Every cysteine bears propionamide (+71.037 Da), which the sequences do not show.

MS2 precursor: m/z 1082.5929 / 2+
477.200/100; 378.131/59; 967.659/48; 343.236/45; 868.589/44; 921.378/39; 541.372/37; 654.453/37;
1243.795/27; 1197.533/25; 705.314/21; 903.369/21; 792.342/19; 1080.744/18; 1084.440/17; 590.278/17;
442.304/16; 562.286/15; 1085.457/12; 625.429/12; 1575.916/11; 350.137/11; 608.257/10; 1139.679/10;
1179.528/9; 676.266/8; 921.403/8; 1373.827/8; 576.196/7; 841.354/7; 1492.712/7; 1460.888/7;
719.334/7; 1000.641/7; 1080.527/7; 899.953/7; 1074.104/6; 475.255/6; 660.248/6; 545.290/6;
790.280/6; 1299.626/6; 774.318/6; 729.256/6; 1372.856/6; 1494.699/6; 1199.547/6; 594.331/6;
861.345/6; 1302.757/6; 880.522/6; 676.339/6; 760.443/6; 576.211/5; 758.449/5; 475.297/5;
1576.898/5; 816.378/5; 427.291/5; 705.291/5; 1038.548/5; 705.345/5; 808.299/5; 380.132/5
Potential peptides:
1. DDFVLDSEYLVTLLVVVPK (confidence 99%)
Modifications: none; Molecular formula: C102H162N20O31; Calculated mass: 2163.1715 Da; Precursor mass error: -0.1 ppm; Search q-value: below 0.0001; Protein match: V-type proton ATPase subunit C 1 (ATP6V1C1, P21283); Protein positions: 173-191; Species: Homo sapiens
What each peak is: [(343.236, "y3"), (350.137, "a3"), (378.131, "b3"), (427.291, "int LVTL"), (442.304, "y4"), (475.255, "int DFVL"), (477.200, "b4"), (541.372, "y5"), (562.286, "a5"), (590.278, "b5"), (654.453, "y6"), (705.314, "b6"), (792.342, "b7"), (868.589, "y8"), (903.369, "b8-H2O"), (921.378, "b8"), (967.659, "y9"), (1080.744, "y10"), (1084.440, "b9"), (1179.528, "b10-H2O"), (1197.533, "b10"), (1243.795, "y11"), (1372.856, "y12"), (1492.712, "b13-H2O")]

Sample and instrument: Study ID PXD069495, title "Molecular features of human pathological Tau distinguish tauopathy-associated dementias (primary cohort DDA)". organism=Homo sapiens. Sample details: material: cerebral cortex; clinical group: chronic traumatic encephalopathy; extract: sarkosyl-insoluble fraction. The proteins were cleaved with trypsin. Instrument used: timsTOF Pro.